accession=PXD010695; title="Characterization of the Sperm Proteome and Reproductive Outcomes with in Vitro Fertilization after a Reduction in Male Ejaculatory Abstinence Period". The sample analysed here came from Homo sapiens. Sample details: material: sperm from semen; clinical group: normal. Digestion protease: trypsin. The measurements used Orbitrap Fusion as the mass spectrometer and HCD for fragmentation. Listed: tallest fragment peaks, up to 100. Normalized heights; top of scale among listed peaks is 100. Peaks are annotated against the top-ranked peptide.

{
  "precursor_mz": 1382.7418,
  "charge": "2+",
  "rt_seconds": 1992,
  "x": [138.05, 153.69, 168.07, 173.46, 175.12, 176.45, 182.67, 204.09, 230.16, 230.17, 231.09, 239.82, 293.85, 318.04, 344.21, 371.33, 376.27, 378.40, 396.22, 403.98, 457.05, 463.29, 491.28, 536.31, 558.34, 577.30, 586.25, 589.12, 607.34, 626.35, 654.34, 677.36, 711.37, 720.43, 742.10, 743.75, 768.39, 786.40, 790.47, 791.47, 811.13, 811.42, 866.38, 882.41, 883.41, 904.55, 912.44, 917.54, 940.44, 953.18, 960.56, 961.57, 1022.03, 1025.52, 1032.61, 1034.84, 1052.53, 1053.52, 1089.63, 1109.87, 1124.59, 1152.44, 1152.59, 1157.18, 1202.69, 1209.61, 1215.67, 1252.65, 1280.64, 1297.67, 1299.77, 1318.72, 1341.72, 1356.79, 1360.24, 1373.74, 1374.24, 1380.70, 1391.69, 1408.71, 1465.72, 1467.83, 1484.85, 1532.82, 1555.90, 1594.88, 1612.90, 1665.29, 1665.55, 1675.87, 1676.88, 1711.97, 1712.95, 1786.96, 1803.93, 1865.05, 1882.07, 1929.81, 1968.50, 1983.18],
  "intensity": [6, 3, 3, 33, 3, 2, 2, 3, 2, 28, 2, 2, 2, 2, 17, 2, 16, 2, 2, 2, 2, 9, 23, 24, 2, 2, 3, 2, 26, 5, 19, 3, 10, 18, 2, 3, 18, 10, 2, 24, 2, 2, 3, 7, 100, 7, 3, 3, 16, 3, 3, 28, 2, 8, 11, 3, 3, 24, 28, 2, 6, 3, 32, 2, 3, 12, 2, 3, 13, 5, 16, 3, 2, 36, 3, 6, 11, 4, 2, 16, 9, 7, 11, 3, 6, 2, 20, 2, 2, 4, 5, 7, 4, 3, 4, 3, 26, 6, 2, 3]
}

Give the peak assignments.
376.27,y1 +K(tmt)
536.31,y2 +C(cam)
607.34,y3 +A
720.43,y4 +L
791.47,y5 +A
904.55,y6 +I
961.57,y7 +G
1032.61,y8 +A
1089.63,y9 +G
1299.77,y11 +PL
1356.79,y12 +G
1484.85,y13 +Q
1555.90,y14 +A
1612.90,y15 +G
1711.97,y16 +V
1882.07,y18 +GI
344.21,b1 +(tmt)-N
491.28,b2 +F
654.34,b3 +Y
711.37,b4 +G
768.39,b5 +G
883.41,b6 +N(deam)
940.44,b7 +G
1053.52,b8 +I
1152.59,b9 +V
1209.61,b10 +G
1280.64,b11 +A
1408.71,b12 +Q
1465.72,b13 +G
1675.87,b15 +PL
1803.93,b17 +GA
1467.83,y13-NH3
1865.05,y18-NH3
866.38,b6-NH3
1391.69,b12-NH3
463.29,a2
626.35,a3
912.44,a7
1025.52,a8
1124.59,a9
1252.65,a11
1380.70,a12
1373.74,precursor-H2O^2+
1374.24,precursor-NH3^2+
396.22,int QGPL
230.17,tag ion
1676.88,b15 iso1

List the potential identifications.
(tmt)-NFYGGN(deam)GIVGAQGPLGAGIALAC(cam)K(tmt)
Confidence in the match: 0.99